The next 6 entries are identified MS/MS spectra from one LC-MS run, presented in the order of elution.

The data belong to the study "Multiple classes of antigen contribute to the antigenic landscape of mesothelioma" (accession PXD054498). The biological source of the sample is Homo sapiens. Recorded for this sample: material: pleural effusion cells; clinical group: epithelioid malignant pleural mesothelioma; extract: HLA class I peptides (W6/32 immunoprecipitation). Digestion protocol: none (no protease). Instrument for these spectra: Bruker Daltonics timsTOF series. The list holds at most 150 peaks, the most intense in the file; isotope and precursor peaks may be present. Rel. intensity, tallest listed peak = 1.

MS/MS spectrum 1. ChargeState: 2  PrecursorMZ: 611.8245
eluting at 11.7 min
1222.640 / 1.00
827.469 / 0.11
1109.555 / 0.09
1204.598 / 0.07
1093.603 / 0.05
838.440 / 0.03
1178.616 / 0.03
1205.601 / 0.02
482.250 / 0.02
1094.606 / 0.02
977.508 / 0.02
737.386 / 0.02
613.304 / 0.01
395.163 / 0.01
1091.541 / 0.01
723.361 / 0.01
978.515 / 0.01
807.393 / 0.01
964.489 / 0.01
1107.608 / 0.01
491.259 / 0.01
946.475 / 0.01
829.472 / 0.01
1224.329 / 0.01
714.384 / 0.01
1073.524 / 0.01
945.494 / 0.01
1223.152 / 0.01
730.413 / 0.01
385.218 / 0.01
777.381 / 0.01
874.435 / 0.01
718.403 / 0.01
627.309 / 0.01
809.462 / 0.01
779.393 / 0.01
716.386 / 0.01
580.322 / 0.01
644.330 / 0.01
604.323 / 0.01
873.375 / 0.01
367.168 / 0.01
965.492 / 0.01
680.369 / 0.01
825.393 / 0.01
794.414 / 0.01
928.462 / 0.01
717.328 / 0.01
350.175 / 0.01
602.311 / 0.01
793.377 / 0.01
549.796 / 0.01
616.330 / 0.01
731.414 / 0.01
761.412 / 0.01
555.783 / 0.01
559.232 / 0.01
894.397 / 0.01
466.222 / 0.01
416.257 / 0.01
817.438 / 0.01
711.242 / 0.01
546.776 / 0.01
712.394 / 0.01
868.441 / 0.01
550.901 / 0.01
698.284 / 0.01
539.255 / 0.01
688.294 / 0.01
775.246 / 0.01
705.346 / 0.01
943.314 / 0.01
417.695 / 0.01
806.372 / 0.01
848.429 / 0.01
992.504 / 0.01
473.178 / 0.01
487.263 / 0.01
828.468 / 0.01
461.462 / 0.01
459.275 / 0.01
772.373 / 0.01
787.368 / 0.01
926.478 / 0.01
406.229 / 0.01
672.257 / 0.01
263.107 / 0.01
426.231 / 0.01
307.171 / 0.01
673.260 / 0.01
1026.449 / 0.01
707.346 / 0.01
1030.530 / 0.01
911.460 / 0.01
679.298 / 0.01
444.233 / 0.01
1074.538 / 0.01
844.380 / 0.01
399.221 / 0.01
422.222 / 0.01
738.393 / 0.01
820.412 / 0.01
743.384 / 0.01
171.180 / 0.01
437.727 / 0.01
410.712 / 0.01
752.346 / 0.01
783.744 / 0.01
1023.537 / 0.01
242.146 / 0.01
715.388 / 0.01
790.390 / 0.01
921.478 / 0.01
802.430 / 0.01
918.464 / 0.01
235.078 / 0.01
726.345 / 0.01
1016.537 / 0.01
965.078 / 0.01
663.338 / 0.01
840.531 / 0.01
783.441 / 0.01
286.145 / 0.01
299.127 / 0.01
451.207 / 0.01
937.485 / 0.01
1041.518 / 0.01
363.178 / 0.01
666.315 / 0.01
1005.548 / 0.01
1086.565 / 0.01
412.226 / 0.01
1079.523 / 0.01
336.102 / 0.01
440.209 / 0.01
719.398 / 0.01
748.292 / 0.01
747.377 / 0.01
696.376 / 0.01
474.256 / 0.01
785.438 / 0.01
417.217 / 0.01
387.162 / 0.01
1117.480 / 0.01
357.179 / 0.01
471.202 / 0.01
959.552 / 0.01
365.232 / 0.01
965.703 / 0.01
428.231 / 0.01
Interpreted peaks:
m/z 416.257: y3
m/z 680.369: y5
m/z 737.386: y6
m/z 838.440: y7
m/z 1093.603: y9
m/z 385.218: b3
m/z 644.330: b6
m/z 807.393: b7
m/z 482.250: b8++
m/z 1091.541: b9
m/z 242.146: y2-H2O
m/z 663.338: y5-NH3
m/z 410.712: y7-H2O++
m/z 977.508: y8-NH3
m/z 627.309: b6-NH3
m/z 946.475: b8-NH3
m/z 616.330: a6
m/z 779.393: a7
m/z 1222.640: parent
m/z 738.393: y6 isotope
m/z 978.515: y8-NH3 isotope
m/z 1094.606: y9 isotope
Proposed peptide: EVRTGTYRQL (high)
Chemical formula: C52H87N17O17
Error: -9.9 ppm
Explained intensity: 63%
Order taken from the database: V2-R3
Likely co-fragmented peptide: DAAHPTNVQRL/2 at m/z 611.32, with b4 395.163, y6 730.413, b8 806.372, y7 827.469

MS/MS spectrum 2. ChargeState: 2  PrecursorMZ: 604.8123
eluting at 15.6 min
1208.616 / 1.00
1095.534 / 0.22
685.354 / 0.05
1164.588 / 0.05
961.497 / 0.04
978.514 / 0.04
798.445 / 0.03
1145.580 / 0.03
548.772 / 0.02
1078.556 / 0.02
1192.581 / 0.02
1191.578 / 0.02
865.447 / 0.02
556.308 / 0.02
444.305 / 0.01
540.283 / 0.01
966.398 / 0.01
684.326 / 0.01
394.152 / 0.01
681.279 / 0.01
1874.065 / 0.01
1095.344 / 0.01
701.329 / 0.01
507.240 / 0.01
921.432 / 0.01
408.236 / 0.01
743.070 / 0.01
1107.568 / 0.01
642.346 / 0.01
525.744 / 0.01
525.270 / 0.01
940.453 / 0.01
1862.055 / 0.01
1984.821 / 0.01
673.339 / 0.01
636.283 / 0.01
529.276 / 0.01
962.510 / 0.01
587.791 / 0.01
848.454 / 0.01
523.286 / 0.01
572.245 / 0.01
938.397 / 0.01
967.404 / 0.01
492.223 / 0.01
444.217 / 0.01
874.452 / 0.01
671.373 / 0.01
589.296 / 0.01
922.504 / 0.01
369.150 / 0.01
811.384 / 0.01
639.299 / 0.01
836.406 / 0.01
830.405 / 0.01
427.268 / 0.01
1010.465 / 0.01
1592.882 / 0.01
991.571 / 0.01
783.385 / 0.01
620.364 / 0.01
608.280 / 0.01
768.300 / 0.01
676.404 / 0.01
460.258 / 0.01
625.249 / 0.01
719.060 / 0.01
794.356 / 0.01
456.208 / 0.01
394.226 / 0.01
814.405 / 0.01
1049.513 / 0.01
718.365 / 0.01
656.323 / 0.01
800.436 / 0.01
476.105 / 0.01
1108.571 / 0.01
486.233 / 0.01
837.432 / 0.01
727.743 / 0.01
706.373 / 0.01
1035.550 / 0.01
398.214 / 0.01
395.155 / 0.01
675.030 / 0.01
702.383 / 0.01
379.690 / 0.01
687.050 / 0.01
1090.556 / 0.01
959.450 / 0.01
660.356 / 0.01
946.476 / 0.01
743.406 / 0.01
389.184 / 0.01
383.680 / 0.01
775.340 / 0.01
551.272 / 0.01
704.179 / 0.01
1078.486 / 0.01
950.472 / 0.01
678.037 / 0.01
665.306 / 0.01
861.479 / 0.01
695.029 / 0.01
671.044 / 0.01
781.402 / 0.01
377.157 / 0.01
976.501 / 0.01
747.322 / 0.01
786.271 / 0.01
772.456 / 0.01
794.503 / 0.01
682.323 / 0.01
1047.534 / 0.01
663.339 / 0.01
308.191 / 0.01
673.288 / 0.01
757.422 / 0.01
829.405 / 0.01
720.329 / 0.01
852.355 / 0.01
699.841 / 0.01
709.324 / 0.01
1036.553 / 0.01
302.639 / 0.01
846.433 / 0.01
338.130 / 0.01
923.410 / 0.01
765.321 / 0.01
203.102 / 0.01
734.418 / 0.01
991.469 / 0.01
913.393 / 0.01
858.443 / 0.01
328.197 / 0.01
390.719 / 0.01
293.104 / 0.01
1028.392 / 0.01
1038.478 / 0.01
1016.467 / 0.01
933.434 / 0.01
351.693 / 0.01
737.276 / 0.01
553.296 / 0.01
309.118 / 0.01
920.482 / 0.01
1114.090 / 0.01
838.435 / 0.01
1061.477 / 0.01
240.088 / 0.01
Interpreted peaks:
m/z 444.305: y3
m/z 702.383: y5
m/z 351.693: y5++
m/z 408.236: y6++
m/z 978.514: y7
m/z 1107.568: y8
m/z 394.152: b3
m/z 507.240: b4
m/z 636.283: b5
m/z 765.321: b6
m/z 921.432: b7
m/z 427.268: y3-NH3
m/z 556.308: y4-NH3
m/z 685.354: y5-NH3
m/z 798.445: y6-NH3
m/z 961.497: y7-NH3
m/z 1090.556: y8-NH3
m/z 747.322: b6-H2O
m/z 203.102: a2
m/z 1208.616: parent
m/z 395.155: b3 isotope
m/z 962.510: y7-NH3 isotope
m/z 1108.571: y8 isotope
Proposed peptide: TEYLEERRI (high)
Chemical formula: C52H85N15O18
Error: -8.0 ppm
Explained intensity: 59%
Order taken from the database: R8-I9

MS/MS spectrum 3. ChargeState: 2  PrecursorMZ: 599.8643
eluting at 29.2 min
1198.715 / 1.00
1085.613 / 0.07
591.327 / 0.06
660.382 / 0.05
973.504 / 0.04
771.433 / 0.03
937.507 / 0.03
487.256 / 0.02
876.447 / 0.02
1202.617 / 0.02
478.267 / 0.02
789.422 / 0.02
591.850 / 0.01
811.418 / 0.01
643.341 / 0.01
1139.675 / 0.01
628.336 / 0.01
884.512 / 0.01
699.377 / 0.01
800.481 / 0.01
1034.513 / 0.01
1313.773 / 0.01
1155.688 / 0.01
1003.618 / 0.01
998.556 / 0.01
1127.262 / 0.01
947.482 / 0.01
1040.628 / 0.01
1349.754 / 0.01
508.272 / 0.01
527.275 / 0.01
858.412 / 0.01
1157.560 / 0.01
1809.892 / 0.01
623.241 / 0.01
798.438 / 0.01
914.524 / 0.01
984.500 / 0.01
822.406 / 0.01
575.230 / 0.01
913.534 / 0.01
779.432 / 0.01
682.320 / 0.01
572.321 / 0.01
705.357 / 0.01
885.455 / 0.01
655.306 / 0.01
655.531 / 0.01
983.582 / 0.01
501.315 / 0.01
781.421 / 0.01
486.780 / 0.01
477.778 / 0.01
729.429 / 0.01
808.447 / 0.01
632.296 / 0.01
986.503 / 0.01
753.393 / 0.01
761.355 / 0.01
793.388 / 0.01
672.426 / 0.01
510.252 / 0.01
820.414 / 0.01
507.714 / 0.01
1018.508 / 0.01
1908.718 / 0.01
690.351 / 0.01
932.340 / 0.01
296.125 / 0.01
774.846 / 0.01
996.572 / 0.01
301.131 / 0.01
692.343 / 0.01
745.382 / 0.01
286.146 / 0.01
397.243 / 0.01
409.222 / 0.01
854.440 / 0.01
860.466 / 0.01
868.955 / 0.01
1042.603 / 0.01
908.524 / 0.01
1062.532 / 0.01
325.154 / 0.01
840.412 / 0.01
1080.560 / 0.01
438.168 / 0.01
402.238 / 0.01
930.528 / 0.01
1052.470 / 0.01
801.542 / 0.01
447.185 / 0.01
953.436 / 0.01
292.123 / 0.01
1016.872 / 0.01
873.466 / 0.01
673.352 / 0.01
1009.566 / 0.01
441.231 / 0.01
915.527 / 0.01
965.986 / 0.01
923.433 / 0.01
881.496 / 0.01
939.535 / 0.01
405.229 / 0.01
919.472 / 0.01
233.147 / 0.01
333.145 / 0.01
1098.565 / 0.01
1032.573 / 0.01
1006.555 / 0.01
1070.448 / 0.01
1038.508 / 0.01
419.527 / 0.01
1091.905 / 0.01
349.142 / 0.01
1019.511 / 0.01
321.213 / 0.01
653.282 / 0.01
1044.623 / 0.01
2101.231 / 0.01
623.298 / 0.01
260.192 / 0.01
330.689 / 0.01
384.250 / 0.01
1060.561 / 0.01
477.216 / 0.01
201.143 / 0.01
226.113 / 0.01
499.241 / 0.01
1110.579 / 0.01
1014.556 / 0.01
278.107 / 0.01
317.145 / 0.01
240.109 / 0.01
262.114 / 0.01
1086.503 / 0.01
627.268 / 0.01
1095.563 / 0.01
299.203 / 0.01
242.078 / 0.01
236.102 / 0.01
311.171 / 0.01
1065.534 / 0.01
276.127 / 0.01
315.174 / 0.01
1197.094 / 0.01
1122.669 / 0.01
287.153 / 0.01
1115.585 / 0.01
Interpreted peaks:
m/z 672.426: y6
m/z 800.481: y7
m/z 1042.603: y9
m/z 286.146: b2
m/z 527.275: b4
m/z 628.336: b5
m/z 699.377: b6
m/z 798.438: b7
m/z 477.778: b8++
m/z 384.250: y3-NH3
m/z 510.252: b4-NH3
m/z 781.421: b7-NH3
m/z 937.507: b8-NH3
m/z 1198.715: parent
m/z 287.153: b2 isotope
Proposed peptide: REIQTAVRLL (high)
Chemical formula: C52H95N17O15
Error: -4.4 ppm
Explained intensity: 55%
Order taken from the database: none

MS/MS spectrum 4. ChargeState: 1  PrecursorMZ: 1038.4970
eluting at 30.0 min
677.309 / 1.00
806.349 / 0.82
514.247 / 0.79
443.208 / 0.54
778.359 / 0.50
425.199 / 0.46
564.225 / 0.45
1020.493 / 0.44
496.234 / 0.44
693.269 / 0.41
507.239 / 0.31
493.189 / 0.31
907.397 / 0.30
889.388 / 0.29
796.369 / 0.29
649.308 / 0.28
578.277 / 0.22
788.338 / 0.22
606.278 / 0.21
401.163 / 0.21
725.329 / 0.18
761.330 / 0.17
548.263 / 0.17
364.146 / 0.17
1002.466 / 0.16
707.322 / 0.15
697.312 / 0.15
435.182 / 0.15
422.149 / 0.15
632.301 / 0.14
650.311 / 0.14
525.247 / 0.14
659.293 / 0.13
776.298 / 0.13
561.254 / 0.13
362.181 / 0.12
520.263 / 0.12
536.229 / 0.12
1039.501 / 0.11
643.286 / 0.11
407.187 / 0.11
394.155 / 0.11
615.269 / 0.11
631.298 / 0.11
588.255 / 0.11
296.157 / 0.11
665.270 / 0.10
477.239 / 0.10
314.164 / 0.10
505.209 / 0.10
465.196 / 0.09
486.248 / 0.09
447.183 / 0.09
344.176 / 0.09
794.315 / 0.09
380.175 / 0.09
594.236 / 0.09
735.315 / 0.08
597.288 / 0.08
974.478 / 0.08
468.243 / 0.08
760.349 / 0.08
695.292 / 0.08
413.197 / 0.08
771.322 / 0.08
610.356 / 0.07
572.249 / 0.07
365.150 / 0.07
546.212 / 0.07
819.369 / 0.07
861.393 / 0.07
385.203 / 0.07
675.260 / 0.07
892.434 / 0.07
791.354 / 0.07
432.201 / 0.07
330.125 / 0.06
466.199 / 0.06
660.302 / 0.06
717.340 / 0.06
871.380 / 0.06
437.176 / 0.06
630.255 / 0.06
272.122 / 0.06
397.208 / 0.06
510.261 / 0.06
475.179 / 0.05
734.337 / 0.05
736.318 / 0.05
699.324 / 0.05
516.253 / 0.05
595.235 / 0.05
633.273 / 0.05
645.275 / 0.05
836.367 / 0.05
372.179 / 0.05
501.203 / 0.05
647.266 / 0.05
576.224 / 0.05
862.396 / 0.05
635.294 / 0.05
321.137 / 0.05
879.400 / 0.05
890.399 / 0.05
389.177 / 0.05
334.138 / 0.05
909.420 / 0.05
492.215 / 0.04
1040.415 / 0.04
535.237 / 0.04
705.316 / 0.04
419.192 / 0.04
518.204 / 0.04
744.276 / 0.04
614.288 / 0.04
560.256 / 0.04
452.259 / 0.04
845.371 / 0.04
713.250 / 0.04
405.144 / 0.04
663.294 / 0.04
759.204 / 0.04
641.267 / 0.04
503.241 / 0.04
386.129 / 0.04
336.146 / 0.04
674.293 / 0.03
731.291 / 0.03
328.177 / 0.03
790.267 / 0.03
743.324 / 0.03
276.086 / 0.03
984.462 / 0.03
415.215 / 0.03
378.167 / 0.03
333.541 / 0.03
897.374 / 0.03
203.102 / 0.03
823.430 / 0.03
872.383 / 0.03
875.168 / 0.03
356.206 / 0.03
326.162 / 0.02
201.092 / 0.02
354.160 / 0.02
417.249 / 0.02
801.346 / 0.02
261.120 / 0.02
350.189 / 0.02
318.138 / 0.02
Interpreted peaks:
m/z 525.247: y4
m/z 725.329: y6
m/z 796.369: y7
m/z 314.164: b3
m/z 443.208: b4
m/z 514.247: b5
m/z 677.309: b6
m/z 806.349: b7
m/z 907.397: b8
m/z 344.176: y3-H2O
m/z 507.239: y4-H2O
m/z 578.277: y5-H2O
m/z 707.322: y6-H2O
m/z 778.359: y7-H2O
m/z 425.199: b4-H2O
m/z 496.234: b5-H2O
m/z 659.293: b6-H2O
m/z 788.338: b7-H2O
m/z 889.388: b8-H2O
m/z 415.215: a4
m/z 486.248: a5
m/z 649.308: a6
m/z 879.400: a8
m/z 1020.493: parent-H2O
m/z 272.122: int. AEA
m/z 364.146: int. EAY
m/z 385.203: int. IAEA
m/z 394.155: int. YET
m/z 435.182: int. AEAY
m/z 465.196: int. AYET
m/z 493.189: int. EAYE
m/z 365.150: int. EAY isotope
m/z 650.311: a6 isotope
m/z 660.302: b6-H2O isotope
m/z 890.399: b8-H2O isotope
Proposed peptide: EIAEAYETL (very high)
Chemical formula: C46H71N9O18
Error: -1.9 ppm
Explained intensity: 52%
Order taken from the database: E1-I2

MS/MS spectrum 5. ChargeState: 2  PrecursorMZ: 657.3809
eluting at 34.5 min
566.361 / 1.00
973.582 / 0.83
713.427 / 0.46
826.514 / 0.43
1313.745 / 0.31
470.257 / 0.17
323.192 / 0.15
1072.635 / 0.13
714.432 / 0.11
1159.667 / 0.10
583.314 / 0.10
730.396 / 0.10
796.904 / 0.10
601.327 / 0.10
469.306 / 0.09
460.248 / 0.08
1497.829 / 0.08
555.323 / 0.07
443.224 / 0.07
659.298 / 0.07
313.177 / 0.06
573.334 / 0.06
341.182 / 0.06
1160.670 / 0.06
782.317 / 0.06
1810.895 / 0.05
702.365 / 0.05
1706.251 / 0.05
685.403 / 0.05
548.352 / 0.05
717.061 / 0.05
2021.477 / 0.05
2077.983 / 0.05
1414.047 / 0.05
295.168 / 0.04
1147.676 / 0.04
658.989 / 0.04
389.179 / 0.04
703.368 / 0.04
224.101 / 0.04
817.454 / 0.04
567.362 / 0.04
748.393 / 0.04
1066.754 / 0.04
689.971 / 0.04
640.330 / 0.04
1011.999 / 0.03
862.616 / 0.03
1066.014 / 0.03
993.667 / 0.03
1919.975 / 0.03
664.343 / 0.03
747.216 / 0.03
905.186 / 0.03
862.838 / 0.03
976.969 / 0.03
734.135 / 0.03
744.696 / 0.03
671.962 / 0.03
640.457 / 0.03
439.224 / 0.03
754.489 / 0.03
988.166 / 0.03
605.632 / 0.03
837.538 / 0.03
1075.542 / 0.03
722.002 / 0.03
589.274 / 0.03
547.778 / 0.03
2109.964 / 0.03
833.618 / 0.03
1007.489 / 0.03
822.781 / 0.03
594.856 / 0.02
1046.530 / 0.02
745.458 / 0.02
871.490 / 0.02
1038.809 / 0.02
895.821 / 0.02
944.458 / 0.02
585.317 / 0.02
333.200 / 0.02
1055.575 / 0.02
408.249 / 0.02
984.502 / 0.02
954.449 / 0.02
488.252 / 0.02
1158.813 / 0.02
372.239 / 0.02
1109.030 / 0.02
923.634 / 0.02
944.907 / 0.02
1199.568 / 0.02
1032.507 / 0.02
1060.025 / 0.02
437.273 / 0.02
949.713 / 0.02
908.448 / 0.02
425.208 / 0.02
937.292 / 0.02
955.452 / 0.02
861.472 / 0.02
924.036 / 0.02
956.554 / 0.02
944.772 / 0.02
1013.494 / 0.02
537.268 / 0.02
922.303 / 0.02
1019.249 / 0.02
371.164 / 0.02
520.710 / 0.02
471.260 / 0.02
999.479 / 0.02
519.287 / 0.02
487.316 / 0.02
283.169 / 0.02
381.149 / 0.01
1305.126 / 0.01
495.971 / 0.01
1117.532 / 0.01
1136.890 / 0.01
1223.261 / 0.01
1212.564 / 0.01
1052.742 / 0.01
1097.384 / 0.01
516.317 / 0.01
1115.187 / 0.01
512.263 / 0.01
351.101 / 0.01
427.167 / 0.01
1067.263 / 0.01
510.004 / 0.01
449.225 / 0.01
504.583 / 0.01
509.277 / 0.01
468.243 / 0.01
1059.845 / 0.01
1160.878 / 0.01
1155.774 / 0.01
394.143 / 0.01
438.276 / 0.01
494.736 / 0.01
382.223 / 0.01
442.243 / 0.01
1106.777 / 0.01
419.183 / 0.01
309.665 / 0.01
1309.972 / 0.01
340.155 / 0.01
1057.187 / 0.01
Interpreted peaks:
m/z 469.306: y4
m/z 566.361: y5
m/z 713.427: y6
m/z 826.514: y7
m/z 973.582: y8
m/z 1072.635: y9
m/z 1159.667: y10
m/z 341.182: b4
m/z 488.252: b5
m/z 601.327: b6
m/z 748.393: b7
m/z 956.554: y8-NH3
m/z 224.101: b3-H2O
m/z 583.314: b6-H2O
m/z 730.396: b7-H2O
m/z 460.248: a5
m/z 573.334: a6
m/z 1313.745: parent
m/z 567.362: y5 isotope
m/z 714.432: y6 isotope
m/z 1160.670: y10 isotope
Proposed peptide: GPSVFLFPPKPK (very high)
Chemical formula: C66H100N14O14
Error: -5.4 ppm
Explained intensity: 53%
Order taken from the database: G1-P2, P9-K12

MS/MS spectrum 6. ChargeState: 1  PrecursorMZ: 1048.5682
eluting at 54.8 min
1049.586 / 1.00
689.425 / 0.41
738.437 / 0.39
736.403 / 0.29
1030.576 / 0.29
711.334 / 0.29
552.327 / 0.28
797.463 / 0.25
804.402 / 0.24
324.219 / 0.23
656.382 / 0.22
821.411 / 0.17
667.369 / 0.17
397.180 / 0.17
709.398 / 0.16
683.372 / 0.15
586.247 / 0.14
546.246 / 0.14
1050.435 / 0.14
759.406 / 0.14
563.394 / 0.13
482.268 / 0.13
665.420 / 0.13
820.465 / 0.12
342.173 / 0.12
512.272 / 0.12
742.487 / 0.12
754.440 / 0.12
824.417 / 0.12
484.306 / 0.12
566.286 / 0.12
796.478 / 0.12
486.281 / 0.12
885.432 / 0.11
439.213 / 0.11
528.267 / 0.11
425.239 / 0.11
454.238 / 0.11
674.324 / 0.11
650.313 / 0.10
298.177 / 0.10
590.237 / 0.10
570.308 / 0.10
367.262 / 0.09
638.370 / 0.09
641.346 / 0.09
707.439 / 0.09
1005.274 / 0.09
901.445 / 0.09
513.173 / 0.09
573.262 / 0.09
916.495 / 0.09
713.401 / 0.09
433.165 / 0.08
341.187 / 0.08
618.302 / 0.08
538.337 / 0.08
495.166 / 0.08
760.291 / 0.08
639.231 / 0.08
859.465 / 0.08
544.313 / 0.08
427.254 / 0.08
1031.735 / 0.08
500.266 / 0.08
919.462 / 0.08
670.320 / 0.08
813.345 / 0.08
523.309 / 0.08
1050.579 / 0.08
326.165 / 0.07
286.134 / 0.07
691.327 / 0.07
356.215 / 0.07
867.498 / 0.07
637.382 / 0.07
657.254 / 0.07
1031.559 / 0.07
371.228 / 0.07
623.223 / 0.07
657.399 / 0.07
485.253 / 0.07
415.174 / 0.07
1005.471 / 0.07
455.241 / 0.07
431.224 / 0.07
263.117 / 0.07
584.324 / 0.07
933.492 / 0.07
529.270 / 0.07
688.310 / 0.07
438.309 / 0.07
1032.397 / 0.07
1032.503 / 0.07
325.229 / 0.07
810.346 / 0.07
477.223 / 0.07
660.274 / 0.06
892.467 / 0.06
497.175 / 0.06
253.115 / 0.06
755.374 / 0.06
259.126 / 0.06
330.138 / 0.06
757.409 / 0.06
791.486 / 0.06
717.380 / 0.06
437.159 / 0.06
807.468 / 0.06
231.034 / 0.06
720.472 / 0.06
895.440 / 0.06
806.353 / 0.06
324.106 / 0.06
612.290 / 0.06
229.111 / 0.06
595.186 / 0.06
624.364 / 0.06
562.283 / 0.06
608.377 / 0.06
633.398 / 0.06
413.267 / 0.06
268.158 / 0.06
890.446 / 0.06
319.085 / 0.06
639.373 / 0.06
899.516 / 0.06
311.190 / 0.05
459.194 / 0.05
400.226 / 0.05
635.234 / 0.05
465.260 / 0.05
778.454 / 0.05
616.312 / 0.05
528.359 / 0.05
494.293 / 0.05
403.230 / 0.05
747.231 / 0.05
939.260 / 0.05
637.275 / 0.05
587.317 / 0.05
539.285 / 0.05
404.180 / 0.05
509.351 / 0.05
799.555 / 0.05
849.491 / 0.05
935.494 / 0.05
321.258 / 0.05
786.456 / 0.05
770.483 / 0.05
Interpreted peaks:
m/z 253.115: y2
m/z 689.425: y6
m/z 820.465: y7
m/z 229.111: b2
m/z 570.308: b5
m/z 683.372: b6
m/z 796.478: b7
m/z 867.498: b8
m/z 439.213: b4-H2O
m/z 778.454: b7-H2O
m/z 849.491: b8-H2O
m/z 1030.576: parent-H2O
m/z 1031.559: parent-NH3
Proposed peptide: EVMPLLLAY (high)
Chemical formula: C50H81N9O13S
Error: -6.2 ppm
Explained intensity: 11%
Order taken from the database: E1-V2, P4-L5